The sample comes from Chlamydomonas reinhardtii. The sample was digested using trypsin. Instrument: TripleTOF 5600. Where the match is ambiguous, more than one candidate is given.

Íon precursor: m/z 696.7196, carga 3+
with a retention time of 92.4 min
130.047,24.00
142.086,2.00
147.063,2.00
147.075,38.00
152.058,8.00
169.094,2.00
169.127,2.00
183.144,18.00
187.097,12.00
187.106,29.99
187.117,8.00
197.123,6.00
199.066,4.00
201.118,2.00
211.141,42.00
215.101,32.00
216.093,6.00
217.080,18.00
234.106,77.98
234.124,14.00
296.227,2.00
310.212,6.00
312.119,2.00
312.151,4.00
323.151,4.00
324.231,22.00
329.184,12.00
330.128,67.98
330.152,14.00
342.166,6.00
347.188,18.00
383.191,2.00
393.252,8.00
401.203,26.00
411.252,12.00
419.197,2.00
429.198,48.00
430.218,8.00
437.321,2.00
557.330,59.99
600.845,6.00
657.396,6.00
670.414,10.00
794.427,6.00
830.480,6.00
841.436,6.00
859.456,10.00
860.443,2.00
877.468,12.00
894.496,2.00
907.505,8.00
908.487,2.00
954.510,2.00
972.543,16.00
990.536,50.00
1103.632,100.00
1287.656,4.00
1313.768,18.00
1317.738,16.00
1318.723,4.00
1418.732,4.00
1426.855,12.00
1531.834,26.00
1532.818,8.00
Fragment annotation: y1 at 147.075, y2 at 234.106, y3 at 347.188, y5 at 557.330, y6 at 670.414, y17^2 at 830.480, b2 at 215.101, b3 at 330.128, b4 at 429.198, b15 at 1418.732, b16 at 1531.834, y2-17 at 217.080, y3-18 at 329.184, b3-18 at 312.119, b14-18 at 1287.656, a2 at 187.106, a4 at 401.203, int PVI at 310.212, int ILP at 324.231
Candidate sequences:
1. DVDVPVIGGHAGSTILPLLSQ (confidence 90%)
Mods: none
Formula: C93H154N24O30
Precursor error: +5.1 ppm
From protein: malate dehydrogenase (MDH2, P93106)
Precursor neutral mass: 2087.137 Da